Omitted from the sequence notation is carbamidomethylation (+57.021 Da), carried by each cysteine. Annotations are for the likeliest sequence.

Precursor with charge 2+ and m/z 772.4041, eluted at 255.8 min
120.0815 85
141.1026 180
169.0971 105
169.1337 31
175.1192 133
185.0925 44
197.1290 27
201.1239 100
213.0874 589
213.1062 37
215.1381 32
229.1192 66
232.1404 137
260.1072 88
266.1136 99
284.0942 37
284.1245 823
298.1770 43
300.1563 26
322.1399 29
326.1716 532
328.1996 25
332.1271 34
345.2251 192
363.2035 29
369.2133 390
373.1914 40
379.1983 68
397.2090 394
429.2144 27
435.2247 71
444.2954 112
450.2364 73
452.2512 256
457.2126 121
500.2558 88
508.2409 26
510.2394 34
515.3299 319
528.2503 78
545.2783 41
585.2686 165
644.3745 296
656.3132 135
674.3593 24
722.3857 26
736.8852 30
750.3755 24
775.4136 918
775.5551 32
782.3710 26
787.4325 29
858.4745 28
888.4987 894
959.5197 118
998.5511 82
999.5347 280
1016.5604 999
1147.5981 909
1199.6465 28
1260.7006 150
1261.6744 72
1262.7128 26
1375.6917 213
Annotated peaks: 175.12 (y(1)), 232.14 (y(2)), 345.23 (y(3)), 444.30 (y(4)), 515.33 (y(5)), 644.37 (y(6)), 775.41 (y(7)), 888.50 (y(8)), 1016.56 (y(9)), 1147.60 (y(10)), 736.89 (y(13)++), 169.10 (b(2)), 284.12 (b(3)), 397.21 (b(4)), 528.25 (b(5)), 656.31 (b(6)), 328.20 (y(3)-NH3), 998.55 (y(9)-H2O), 999.53 (y(9)-NH3), 266.11 (b(3)-H2O), 379.20 (b(4)-H2O), 510.24 (b(5)-H2O), 141.10 (a(2)), 369.21 (a(4)), 500.26 (a(5)), 185.09 (int(PD-CO)), 201.12 (int(DL-CO)), 213.09 (int(PD)), 229.12 (int(DL)), 260.11 (int(MQ)), 300.16 (int(EAV)), 326.17 (int(PDL)), 332.13 (int(MEA)), 373.19 (int(LMQ)), 457.21 (int(PDLM)), 585.27 (int(PDLMQ))
Proposed peptides:
  APDLMQIMEAVLGR - 0.99
Mods: none; Precursor mass error: +2.5 ppm; Cleavages seen: 13 of 13; Protein: Villin-like protein (VILL, O15195); Protein positions: 216-229; Precursor neutral mass: 1542.794 Da; Order taken from the database: none

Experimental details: The material is from Homo sapiens. Sample conditions: material: colon mucosa biopsy; clinical group: rheumatoid arthritis, gastrointestinal healthy; method: label-free LC-MS/MS, Q Exactive Plus, positive DDA. Proteins were digested with trypsin. Fragmentation method: HCD.